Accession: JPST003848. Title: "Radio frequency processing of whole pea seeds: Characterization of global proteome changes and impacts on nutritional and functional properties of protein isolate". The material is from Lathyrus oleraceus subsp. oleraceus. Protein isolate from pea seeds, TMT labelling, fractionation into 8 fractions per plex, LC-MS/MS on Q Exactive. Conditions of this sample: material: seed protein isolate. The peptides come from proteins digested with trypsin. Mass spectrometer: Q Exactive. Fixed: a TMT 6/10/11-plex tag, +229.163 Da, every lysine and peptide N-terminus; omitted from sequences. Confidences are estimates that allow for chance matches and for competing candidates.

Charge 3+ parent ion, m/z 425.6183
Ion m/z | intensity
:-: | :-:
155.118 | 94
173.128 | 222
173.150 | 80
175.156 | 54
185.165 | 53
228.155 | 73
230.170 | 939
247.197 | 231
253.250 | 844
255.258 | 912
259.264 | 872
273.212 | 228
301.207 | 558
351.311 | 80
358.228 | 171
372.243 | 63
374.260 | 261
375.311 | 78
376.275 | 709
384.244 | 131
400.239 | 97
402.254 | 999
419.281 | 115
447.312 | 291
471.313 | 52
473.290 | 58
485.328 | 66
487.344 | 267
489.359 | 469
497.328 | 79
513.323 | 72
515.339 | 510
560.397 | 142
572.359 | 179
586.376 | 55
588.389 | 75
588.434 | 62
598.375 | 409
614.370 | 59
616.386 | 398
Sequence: ATLVTLAK - 80% / ATLTVLAK - 15%
Two adjacent residues could be the other way round.
Measured neutral mass: 1273.833 Da
Fragment matches for the leading candidate: 376.275 is y1, 447.312 is y2, 560.397 is y3, 301.207 is b1, 402.254 is b2, 515.339 is b3, 372.243 is y5-NH3 2+, 384.244 is b2-H2O, 497.328 is b3-H2O, 273.212 is a1, 374.260 is a2, 487.344 is a3, 230.170 is whole tag